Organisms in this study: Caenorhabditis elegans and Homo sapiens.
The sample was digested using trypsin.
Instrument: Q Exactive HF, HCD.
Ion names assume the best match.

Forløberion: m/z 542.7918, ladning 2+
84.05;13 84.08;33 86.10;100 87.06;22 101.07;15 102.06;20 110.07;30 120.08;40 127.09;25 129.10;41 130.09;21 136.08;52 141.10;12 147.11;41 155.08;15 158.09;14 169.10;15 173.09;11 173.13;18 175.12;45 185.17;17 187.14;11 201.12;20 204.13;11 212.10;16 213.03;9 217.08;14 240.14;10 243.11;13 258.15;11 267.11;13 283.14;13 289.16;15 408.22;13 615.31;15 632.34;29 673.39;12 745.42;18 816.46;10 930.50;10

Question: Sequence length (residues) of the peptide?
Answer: 10 residues.

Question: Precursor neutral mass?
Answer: First m/z − 1.00728, then × 2: 1083.569 Da.

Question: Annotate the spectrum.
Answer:
- 175.12: y1 +R
- 289.16: y2 +N
- 632.34: y5 +TLE
- 745.42: y6 +L
- 816.46: y7 +A
- 930.50: y8 +N
- 155.08: b2 +GP
- 158.09: y1-NH3
- 615.31: y5-NH3
- 127.09: a2
- 283.14: internal-PNA
- 84.05: Imm-E-H2O
- 86.10: Imm-L/I
- 87.06: Imm-N
- 102.06: Imm-E

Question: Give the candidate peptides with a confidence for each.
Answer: GPNALTLENR
Reliability: 0.99